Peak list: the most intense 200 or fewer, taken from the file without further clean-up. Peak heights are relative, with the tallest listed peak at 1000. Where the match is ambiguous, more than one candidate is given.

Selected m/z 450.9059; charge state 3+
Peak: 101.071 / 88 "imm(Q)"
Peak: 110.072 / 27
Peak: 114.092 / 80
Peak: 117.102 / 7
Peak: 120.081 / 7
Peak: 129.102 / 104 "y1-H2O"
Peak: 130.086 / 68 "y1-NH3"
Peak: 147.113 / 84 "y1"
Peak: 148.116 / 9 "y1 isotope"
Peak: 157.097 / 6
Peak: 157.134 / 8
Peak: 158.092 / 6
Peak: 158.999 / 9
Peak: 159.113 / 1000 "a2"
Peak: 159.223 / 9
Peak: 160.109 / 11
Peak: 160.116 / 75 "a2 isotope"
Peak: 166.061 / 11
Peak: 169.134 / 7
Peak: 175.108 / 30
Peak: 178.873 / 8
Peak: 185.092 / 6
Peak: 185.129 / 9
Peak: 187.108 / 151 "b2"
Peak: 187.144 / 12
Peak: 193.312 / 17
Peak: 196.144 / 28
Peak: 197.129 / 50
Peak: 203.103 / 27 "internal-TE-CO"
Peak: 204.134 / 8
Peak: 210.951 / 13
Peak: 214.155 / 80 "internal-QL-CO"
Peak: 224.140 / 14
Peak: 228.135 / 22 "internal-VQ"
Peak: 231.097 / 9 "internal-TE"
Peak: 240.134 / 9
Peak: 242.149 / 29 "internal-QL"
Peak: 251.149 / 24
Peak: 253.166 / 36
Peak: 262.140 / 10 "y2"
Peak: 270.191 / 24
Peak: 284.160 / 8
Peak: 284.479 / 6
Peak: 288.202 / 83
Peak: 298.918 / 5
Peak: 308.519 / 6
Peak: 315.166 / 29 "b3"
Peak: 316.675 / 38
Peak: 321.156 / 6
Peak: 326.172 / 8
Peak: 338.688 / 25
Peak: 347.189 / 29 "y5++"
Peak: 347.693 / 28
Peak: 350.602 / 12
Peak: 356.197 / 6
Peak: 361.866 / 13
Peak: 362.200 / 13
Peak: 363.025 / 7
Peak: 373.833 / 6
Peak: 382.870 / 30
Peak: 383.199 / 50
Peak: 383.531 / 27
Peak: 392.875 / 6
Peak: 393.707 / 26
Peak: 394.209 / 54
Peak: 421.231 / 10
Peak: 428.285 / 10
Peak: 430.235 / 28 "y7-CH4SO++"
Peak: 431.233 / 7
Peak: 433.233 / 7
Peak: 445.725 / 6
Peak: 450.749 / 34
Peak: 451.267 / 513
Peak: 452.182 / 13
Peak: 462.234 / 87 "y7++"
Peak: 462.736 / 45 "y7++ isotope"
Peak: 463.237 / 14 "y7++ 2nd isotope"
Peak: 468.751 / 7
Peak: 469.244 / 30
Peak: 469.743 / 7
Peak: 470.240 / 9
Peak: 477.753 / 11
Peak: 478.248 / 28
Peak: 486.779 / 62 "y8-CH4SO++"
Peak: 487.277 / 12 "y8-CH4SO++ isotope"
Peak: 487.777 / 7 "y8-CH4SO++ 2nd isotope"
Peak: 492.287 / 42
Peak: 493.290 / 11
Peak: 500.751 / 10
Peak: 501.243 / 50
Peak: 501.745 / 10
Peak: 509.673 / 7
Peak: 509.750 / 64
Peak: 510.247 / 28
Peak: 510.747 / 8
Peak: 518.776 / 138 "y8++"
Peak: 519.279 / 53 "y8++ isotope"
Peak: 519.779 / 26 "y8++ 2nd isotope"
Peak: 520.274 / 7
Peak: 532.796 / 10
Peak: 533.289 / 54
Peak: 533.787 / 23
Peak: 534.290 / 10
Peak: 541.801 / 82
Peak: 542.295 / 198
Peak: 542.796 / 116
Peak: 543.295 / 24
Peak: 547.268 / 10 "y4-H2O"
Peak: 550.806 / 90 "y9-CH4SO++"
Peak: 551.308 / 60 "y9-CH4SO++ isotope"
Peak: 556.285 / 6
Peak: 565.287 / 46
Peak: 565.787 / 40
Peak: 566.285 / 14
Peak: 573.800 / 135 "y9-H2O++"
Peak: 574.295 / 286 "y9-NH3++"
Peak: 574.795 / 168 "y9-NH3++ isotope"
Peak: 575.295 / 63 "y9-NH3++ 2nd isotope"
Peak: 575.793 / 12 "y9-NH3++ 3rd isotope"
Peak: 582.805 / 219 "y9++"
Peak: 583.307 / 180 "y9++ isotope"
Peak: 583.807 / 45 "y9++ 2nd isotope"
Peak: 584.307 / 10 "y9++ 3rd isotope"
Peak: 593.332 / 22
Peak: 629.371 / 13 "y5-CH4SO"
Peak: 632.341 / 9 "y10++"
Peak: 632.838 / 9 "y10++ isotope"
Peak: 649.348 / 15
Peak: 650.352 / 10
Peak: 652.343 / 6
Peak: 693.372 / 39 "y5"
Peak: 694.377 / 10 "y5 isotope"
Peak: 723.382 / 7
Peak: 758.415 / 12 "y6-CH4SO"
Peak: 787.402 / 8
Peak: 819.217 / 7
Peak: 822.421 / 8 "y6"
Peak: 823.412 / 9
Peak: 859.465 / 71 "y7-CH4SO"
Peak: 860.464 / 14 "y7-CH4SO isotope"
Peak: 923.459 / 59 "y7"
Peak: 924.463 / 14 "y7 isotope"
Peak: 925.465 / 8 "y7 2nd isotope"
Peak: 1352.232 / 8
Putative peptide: SVQLTEKRM[Oxidation]DK
Confidence: almost certain
Other candidates: none
Modifications: oxidation on M9
Elemental formula: C55H99N17O20S
Error: -1.1 ppm
Explained intensity: 60%
From protein: Complement C3 (C3, P01024)
Residues: 672-682
Precursor neutral mass: 1349.696 Da
Stretches of unproven order: K7-M9

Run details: Origin (species): Homo sapiens. Proteins were proteolysed with trypsin. Fragmentation technique: HCD.